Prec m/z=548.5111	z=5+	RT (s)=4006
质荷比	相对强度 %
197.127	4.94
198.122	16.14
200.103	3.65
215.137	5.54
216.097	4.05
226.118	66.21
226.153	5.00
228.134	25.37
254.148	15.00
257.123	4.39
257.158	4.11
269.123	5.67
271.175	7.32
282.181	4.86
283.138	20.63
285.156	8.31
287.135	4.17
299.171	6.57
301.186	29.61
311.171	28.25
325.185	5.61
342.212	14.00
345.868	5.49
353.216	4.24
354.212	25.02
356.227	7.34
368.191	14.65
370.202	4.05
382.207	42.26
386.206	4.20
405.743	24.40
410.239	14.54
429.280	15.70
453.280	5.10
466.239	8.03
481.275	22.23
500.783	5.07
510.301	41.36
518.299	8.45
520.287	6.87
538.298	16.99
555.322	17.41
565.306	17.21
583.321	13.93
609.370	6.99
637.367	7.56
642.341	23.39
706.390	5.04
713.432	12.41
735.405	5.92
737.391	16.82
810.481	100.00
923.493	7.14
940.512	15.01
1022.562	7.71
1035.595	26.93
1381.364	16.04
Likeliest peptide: AGAGLGGVPGVGGLGVSAGAVVPQPGAGVKPGK
Est. probability: 0.90
Modified residues: none
Elemental formula: C121H204N36O36
Error: -1.7 ppm
Backbone bonds with an ion: 10 of 32
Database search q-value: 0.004
Protein match: Elastin (ELN, P15502)
Observed mass: 2737.519 Da
Order not shown by the fragments: A1-A3, G6-V8, P9-G10, V11-V22, P23-Q24, G26-V29, P31-K33
Ions assigned: [(200.103, "b3"), (216.097, "internal SAG"), (226.118, "internal PGA"), (228.134, "internal GLG"), (254.148, "internal GVP"), (257.123, "b4"), (283.138, "internal QPG"), (285.156, "internal GLGG"), (287.135, "internal SAGA"), (299.171, "internal GAGL"), (301.186, "y3"), (311.171, "internal GGVP"), (325.185, "internal VPQ"), (342.212, "a5"), (345.868, "y11+++"), (353.216, "internal VPGV"), (356.227, "internal AGVK"), (368.191, "internal PGVGG"), (370.202, "b5"), (382.207, "internal PGAGV"), (405.743, "y9++"), (429.280, "y4"), (466.239, "b7-H2O"), (481.275, "internal PGVGGL"), (510.301, "internal PGAGVK"), (518.299, "y11++"), (555.322, "a8"), (565.306, "b8-H2O"), (583.321, "b8"), (713.432, "y8"), (737.391, "b10"), (810.481, "y9"), (1035.595, "y11")]

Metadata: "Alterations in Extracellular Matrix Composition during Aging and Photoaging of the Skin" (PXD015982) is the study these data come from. The sample material stems from Homo sapiens. Cryo-milled skin was extracted step-wise into a cellular fraction (NaCl/CHAPS), a soluble ECM fraction (chaotrope) and an insoluble ECM fraction (CNBr digest). Each fraction was digested by FASP with trypsin and analysed by nanoLC C18 120-min gradient on an LTQ Orbitrap Velos with top-20 CID. Sample details: material: skin, inner arm (sun-protected); extract: insoluble ECM fraction (CNBr digest). Proteins were proteolysed with trypsin. Data acquired on LTQ Orbitrap Velos.